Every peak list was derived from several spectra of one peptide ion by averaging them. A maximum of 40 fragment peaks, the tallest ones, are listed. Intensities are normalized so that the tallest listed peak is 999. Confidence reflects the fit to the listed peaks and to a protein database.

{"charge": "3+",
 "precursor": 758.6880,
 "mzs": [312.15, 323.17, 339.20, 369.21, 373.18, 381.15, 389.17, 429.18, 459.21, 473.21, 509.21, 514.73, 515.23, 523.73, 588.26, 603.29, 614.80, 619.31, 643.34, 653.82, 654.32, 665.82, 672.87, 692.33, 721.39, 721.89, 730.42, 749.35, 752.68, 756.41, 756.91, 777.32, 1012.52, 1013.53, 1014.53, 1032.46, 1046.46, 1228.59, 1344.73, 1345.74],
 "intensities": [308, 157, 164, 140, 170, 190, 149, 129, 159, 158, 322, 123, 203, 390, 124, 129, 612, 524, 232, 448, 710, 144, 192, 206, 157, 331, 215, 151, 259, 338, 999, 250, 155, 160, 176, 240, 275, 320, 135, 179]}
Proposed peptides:
* NEHQPNGPATPVDMVVDYYK (confidence 0.90)
PTMs: none; Molecular formula: C100H148N26O33S; Calculated monoisotopic mass: 2273.0423 Da; Protein match: Polyamine oxidase 1 (MPAO1, O64411); Species: Zea mays
Assigned peaks: 312.15: int(PVD), 369.21: int(ATPV), 381.15: b3, 389.17: b7^2, 429.18: b8-NH3^2, 473.21: b9^2, 509.21: b4, 514.73: b10-H2O^2, 523.73: b10^2, 588.26: y4, 614.80: y10^2, 692.33: y12-NH3^2, 752.68: p-H2O^3, 777.32: b7, 1032.46: y8, 1046.46: b10, 1228.59: y10

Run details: Organism of origin: Zea mays. Peptides were fragmented with CID.